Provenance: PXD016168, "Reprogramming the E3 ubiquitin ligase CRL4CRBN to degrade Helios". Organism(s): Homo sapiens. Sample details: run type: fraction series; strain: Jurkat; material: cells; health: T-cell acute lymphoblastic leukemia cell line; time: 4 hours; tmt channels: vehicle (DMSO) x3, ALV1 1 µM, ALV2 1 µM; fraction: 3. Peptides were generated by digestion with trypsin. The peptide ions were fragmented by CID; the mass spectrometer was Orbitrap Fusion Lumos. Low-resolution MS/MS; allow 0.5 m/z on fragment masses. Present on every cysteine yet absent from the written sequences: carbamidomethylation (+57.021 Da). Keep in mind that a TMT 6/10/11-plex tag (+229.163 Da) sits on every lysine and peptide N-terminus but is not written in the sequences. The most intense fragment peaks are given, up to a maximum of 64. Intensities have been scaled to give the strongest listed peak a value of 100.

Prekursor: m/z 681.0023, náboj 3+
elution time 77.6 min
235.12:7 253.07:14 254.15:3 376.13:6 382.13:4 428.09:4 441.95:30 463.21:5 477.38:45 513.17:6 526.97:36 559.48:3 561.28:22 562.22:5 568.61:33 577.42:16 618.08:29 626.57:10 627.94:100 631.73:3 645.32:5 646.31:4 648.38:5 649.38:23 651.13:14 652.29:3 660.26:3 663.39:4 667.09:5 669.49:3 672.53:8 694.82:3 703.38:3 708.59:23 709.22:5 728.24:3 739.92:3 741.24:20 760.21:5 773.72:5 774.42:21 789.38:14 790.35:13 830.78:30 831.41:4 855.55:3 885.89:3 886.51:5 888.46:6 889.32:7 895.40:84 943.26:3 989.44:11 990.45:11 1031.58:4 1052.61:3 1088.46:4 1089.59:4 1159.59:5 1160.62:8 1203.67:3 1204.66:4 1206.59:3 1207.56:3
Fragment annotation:
253.07	y2
382.13	y3
789.38	y6
888.46	y7
989.44	y8
1088.46	y9
1159.59	y10
741.24	y13++
561.28	b3
648.38	b4
441.95	b6++
477.38	b7++
1052.61	b8
526.97	b8++
577.42	b9++
708.59	b11++
830.78	b13++
895.40	b14++
235.12	y2-H2O
568.61	b9-H2O++
618.08	b10-H2O++
562.22	b3 isotope
1089.59	y9 isotope
Putative IDs:
* ESDSPHAVTVYMLEPH 0.99
Modified residues: only the fixed ones
Elemental formula: C87[13C]4H138N21[15N]O29S
Calculated mass: 2039.9825 Da
Precursor mass error: +1.2 ppm
Share of listed intensity explained: 57%
Bond coverage: 10 of 15
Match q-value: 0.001
Measured neutral mass: 2039.985 Da
Peptide ends: one end was not made by the enzyme
Residues whose order the peaks leave open: E1-D3, P5-H6, M12-L13, P15-H16